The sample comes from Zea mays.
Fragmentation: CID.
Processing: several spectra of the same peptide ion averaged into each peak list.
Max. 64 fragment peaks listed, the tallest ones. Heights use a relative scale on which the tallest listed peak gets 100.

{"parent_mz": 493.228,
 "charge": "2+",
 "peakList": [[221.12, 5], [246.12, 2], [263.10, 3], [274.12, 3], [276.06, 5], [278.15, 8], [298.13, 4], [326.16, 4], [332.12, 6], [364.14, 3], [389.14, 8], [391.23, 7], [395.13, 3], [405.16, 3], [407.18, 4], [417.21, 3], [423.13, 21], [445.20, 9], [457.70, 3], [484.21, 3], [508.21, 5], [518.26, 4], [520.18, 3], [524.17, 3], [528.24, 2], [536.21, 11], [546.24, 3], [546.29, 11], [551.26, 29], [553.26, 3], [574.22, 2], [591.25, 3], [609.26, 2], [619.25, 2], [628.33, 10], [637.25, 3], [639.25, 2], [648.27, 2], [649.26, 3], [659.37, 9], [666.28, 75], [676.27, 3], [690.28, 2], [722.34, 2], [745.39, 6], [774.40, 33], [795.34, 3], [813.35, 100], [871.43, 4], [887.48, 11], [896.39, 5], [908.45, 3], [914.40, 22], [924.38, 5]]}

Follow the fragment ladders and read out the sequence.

The precursor appears at m/z 493.228 with charge 2+; its neutral mass is 984.441 Da.

y ions: C-terminus first, starting mass water plus a proton (19.018):
y2 278.15: +259.13 = a gap consistent with K + M
y3 391.23: +113.08 = L/I
y(n) 551.26: +160.03 = a gap consistent with C + G
y(n) 666.28: +115.02 = D
y(n) 813.35: +147.07 = F
y(n) 914.40: +101.05 = T
Mass difference, last y ion to MH+: 71.05 = A

These singly charged ions give only part of the sequence: ATFD[gap 160.03]L[gap 259.13]. Leu and Ile weigh the same, so both are written L.

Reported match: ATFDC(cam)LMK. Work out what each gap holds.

- C(cam): calculated 160.031, observed 160.03
- MK: calculated 259.135, observed 259.13
The peptide's calculated mass is 984.441 Da.

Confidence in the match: 99%
Fragment matches:
m/z 278.15: y2
m/z 391.23: y3
m/z 551.26: y4
m/z 666.28: y5
m/z 813.35: y6
m/z 407.18: y6(2+)
m/z 914.40: y7
m/z 457.70: y7(2+)
m/z 648.27: y5-H2O
m/z 649.26: y5-NH3
m/z 795.34: y6-H2O
m/z 896.39: y7-H2O
m/z 690.28: b6-H2O
m/z 484.21: p-H2O(2+)
m/z 246.12: int(C(cam)L-CO)
m/z 263.10: int(FD)
m/z 274.12: int(C(cam)L)
m/z 276.06: int(DC(cam))
m/z 364.14: int(TFD)
m/z 389.14: int(DC(cam)L)
m/z 405.16: int(C(cam)LM)
m/z 423.13: int(FDC(cam))
m/z 520.18: int(DC(cam)LM)
m/z 524.17: int(TFDC(cam))
m/z 536.21: int(FDC(cam)L)